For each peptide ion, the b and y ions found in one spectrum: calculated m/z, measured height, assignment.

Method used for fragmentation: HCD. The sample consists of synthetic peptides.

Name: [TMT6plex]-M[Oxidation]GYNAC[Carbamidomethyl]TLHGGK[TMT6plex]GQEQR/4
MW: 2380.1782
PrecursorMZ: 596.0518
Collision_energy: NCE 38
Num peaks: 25
175.119 11 y1
303.178 21 y2
377.206 2 b1
409.225 33 y9^3
434.227 6 b2
446.919 4 y10^3
480.602 4 y11^3
516.293 12 y7^2
533.946 6 y12^3
544.804 92 y8^2
557.625 3 y13^3
595.639 4 y14^3
597.290 10 b3
613.334 100 y9^2
617.300 2 y5
669.876 34 y10^2
711.333 14 b4
720.399 35 y11^2
782.370 16 b5
800.415 18 y12^2
835.933 7 y13^2
892.955 3 y14^2
942.401 4 b6
1043.449 4 b7
1156.533 3 b8

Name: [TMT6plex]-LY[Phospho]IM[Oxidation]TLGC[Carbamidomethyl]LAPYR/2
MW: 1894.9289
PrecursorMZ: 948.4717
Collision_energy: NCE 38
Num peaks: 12
175.119 65 y1
343.254 100 b1
435.235 74 y3
506.272 20 y4
586.284 69 b2
619.356 17 y5
699.368 34 b3
779.387 7 y6
836.408 55 y7
846.403 12 b4
949.492 49 y8
1050.540 33 y9

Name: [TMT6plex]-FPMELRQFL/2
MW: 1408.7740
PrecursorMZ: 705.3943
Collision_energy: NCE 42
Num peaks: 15
132.102 10 y1
279.170 9 y2
377.239 100 b1
407.229 3 y3
474.291 8 b2
502.283 18 b6^2
563.330 20 y4
566.313 4 b7^2
605.332 28 b3
676.414 50 y5
734.374 73 b4
805.457 9 y6
847.459 15 b5
936.497 8 y7
1033.550 70 y8

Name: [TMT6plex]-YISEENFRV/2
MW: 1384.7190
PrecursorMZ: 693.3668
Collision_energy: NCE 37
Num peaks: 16
118.086 4 y1
274.187 10 y2
393.234 100 b1
421.256 12 y3
506.318 58 b2
535.299 39 y4
593.350 32 b3
634.827 37 b8^2
664.341 31 y5
722.392 62 b4
793.384 8 y6
851.435 63 b5
880.416 37 y7
965.478 55 b6
993.500 41 y8
1112.546 17 b7

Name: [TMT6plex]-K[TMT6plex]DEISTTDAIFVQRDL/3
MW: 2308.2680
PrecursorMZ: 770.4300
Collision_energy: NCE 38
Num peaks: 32
132.102 2 y1
247.129 1 y2
294.218 6 b1^2
351.731 78 b2^2
403.230 6 y3
416.252 78 b3^2
472.794 21 b4^2
516.310 24 b5^2
531.289 11 y4
566.834 12 b6^2
587.428 4 b1
617.358 7 b7^2
630.357 14 y5
674.872 100 b8^2
702.455 5 b2
710.390 64 b9^2
766.932 21 b10^2
777.425 28 y6
831.498 8 b3
840.466 7 b11^2
890.509 13 y7
944.582 3 b4
961.547 36 y8
1031.614 2 b5
1076.573 22 y9
1177.621 9 y10
1278.669 5 y11
1348.736 3 b8
1365.701 10 y12
1419.773 2 b9
1478.785 3 y13
1607.828 3 y14

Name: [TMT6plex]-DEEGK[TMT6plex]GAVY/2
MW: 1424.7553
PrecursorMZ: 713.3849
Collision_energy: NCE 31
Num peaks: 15
182.081 1 y1
281.150 1 y2
345.197 16 b1
474.240 11 b2
509.284 14 b5^2
537.795 13 b6^2
573.314 71 b7^2
603.282 16 b3
622.848 100 b8^2
660.304 3 b4
766.466 2 y5
823.488 15 y6
952.530 8 y7
1081.573 10 y8
1145.620 1 b7

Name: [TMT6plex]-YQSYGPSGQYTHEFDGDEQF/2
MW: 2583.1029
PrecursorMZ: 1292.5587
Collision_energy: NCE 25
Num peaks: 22
521.292 9 b2
608.324 9 b3
771.387 17 b4
799.875 6 b12^2
828.409 12 b5
857.331 15 y7
864.397 20 b13^2
937.931 28 b14^2
986.374 12 y8
995.444 100 b15^2
1023.955 6 b16^2
1081.469 63 b17^2
1123.433 16 y9
1145.990 36 b18^2
1197.574 10 b9
1210.019 76 b19^2
1224.480 11 y10
1360.637 13 b10
1387.544 7 y11
1461.685 12 b11
1598.744 9 b12
1727.786 7 b13

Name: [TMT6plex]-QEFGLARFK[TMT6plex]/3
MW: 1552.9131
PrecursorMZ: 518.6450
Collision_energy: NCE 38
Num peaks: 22
120.081 24 F immonium
262.176 3 y2^2
340.226 4 y3^2
358.229 27 b1
375.745 4 y4^2
376.276 48 y1
432.287 2 y5^2
460.798 6 y6^2
487.271 52 b2
516.295 28 b7^2
523.344 82 y2
534.332 47 y7^2
589.830 6 b8^2
598.853 71 y8^2
634.340 14 b3
679.445 2 y3
691.361 100 b4
804.445 31 b5
875.482 9 b6
920.588 2 y6
1067.656 3 y7
1196.699 5 y8

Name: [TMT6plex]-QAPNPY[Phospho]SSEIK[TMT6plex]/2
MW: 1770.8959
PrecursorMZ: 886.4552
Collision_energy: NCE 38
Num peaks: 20
358.229 100 b1
376.276 56 y1
429.266 94 b2
489.360 26 y2
526.319 6 b3
566.778 19 y7^2
618.402 11 y3
623.800 1 y8^2
640.362 49 b4
672.326 4 y9^2
705.434 13 y4
707.844 2 y10^2
792.466 18 y5
980.444 3 b6
1035.496 3 y6
1132.549 34 y7
1283.551 5 b9
1343.645 21 y9
1396.635 4 b10
1414.682 8 y10

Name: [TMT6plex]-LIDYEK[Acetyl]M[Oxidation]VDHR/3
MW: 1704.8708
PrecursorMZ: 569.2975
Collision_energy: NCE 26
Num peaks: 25
156.593 10 y2^2
175.119 24 y1
214.106 2 y3^2
263.640 6 y4^2
312.178 94 y2
337.158 13 y5^2
343.254 9 b1
422.211 40 y6^2
427.205 40 y3
456.338 13 b2
486.732 8 y7^2
517.292 28 b6^2
526.273 47 y4
568.264 29 y8^2
571.365 100 b3
590.810 13 b7^2
673.309 41 y5
682.319 1 y10^2
734.429 39 b4
766.387 4 b10^2
843.414 17 y6
863.471 37 b5
972.457 2 y7
1033.577 13 b6
1180.612 2 b7

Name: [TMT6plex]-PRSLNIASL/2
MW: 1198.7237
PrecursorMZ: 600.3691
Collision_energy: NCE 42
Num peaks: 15
132.102 18 y1
219.134 26 y2
290.171 1 y3
342.224 5 b4^2
399.245 100 b5^2
455.787 33 b6^2
483.324 2 b2
491.306 23 b7^2
534.822 6 b8^2
570.356 2 b3
683.440 4 b4
797.483 48 b5
910.567 9 b6
981.604 3 b7
1068.636 1 b8

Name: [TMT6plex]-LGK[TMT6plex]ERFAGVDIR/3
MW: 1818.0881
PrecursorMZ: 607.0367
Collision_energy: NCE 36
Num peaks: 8
175.119 14 y1
288.203 100 y2
343.254 2 b1
521.842 1 b5^2
659.406 1 b8^2
708.940 3 b9^2
766.453 59 b10^2
822.995 2 b11^2